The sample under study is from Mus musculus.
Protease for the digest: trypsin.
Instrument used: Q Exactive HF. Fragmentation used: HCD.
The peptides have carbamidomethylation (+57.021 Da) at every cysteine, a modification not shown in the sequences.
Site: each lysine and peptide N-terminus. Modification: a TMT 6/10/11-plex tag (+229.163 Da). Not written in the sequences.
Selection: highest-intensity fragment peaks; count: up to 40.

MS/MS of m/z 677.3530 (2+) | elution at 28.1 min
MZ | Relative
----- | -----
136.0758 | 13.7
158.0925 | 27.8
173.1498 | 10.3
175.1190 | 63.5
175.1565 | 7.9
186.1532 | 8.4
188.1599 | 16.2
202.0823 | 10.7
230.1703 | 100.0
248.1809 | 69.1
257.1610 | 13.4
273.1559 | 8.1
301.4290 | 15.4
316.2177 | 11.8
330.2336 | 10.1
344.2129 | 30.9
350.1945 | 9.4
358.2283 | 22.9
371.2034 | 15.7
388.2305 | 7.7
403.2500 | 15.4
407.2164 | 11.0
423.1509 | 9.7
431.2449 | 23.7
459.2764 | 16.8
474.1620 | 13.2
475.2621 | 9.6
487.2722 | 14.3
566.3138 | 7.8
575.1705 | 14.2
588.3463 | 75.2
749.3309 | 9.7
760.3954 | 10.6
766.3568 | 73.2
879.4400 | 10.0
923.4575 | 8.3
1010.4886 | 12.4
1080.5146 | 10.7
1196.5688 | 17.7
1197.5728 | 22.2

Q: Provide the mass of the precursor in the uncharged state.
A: Using (m/z − 1.00728) × 2, the mass is 1352.691 Da.

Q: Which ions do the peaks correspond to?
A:
175.1190  y1
388.2305  y4
475.2621  y5
588.3463  y6
760.3954  y8
923.4575  y9
1010.4886  y10
344.2129  b1
431.2449  b2
766.3568  b5
879.4400  b6
1080.5146  b9
158.0925  y1-NH3
257.1610  y2-NH3
371.2034  y4-NH3
749.3309  b5-NH3
316.2177  a1
403.2500  a2
566.3138  a3
202.0823  internal SGG
423.1509  internal SYGD
136.0758  imm Y
230.1703  cleaved tag

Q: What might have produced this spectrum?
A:
1. NSYGDISGGVR, confident